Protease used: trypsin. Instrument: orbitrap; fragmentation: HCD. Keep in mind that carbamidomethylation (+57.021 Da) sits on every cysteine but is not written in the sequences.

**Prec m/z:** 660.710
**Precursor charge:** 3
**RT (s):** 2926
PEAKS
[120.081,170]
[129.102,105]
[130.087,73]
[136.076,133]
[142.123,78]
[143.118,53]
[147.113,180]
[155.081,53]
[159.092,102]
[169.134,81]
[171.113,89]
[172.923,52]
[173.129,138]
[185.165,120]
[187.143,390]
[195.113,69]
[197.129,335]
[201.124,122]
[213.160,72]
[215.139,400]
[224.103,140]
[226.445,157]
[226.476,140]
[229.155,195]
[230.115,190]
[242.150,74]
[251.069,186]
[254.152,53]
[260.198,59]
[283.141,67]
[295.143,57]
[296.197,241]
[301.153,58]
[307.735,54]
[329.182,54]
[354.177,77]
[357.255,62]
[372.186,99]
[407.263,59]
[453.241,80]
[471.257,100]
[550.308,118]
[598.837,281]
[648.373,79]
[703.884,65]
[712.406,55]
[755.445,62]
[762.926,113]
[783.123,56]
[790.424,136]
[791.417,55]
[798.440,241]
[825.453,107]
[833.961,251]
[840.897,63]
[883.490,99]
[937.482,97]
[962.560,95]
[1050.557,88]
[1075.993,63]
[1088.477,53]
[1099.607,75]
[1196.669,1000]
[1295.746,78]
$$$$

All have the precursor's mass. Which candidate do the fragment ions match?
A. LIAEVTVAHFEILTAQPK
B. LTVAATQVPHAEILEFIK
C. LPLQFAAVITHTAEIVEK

Choice B (LTVAATQVPHAEILEFIK).

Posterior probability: 99%
Matched peaks: 120.081 -> Imm-F, 129.102 -> y1-H2O, 130.087 -> y1-NH3, 143.118 -> internal VA-CO, 147.113 -> y1, 171.113 -> internal VA, 173.129 -> internal TV-CO, 187.143 -> a2, 197.129 -> b2-H2O, 201.124 -> internal TV, 215.139 -> b2, 230.115 -> internal TQ, 242.150 -> internal VAA, 260.198 -> y2, 283.141 -> internal ATQ-H2O, 296.197 -> b3-H2O, 301.153 -> internal ATQ, 329.182 -> internal TQV, 372.186 -> internal AATQ, 407.263 -> y3, 550.308 -> y9²⁺, 598.837 -> y10²⁺, 648.373 -> y11²⁺, 703.884 -> y12-NH3²⁺, 712.406 -> y12²⁺, 762.926 -> y13²⁺, 798.440 -> y14²⁺, 825.453 -> y15-NH3²⁺, 833.961 -> y15²⁺, 883.490 -> y16²⁺, 962.560 -> y8, 1099.607 -> y9, 1196.669 -> y10, 1295.746 -> y11